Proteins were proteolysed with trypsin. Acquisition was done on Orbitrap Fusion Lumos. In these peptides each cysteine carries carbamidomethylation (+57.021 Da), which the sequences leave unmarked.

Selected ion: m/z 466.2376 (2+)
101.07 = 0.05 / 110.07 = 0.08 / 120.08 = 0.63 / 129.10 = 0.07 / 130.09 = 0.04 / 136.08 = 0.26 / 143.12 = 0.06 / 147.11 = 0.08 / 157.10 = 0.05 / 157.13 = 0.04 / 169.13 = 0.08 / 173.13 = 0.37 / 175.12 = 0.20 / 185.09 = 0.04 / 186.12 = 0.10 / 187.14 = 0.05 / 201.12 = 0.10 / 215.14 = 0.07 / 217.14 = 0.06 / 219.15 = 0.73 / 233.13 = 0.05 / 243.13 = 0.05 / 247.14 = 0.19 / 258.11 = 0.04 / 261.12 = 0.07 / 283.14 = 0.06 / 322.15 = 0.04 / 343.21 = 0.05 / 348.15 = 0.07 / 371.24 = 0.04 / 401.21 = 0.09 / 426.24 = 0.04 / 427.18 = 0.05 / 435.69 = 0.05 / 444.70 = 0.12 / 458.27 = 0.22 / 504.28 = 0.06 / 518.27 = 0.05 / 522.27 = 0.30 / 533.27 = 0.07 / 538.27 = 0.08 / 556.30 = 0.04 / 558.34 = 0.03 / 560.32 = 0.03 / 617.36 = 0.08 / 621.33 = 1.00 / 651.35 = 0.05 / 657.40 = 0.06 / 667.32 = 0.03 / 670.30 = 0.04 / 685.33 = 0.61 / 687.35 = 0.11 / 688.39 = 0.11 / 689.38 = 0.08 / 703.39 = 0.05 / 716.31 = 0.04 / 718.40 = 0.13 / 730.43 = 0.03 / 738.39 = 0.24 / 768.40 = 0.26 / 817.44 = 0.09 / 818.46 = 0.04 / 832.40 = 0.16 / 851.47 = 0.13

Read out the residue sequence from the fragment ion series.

Neutral precursor mass: 930.461 Da, from m/z 466.2376 at charge 2+.

With water plus a proton (19.018) as the starting point, the y ladder from the C-terminus reads:
y1 175.12: +156.10 = R
y2 322.15: +147.03 = M(+15.99)
y4 522.27: +200.12 = a gap that fits L/I + S, or T + V (order open)
y5 685.33: +163.06 = Y
y6 832.40: +147.07 = F
End of the y ladder to MH+: 99.07 = V

The steps fix VFY[200.12 Da]M[+15.9949]R, where a mass stands for residues that they leave open.

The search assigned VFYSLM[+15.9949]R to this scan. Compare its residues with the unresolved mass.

200.12 = SL (calculated 200.116)
The whole peptide comes to 930.463 Da, against 930.461 measured.

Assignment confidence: 99%
Identified fragments: 120.08 is imm(F); 136.08 is imm(Y); 175.12 is y1+; 219.15 is a2+; 247.14 is b2+; 322.15 is y2+; 371.24 is y3-CH4SO+; 458.27 is y4-CH4SO+; 522.27 is y4+; 621.33 is y5-CH4SO+; 667.32 is y5-H2O+; 685.33 is y5+; 768.40 is y6-CH4SO+; 832.40 is y6+
Further peaks fit a co-eluting peptide: TVSPYISIHPER, 3+, precursor 466.92. Ions: 201.12 is b2+; 401.21 is y3+; 651.35 is y5+; 738.39 is y6+; 851.47 is y7+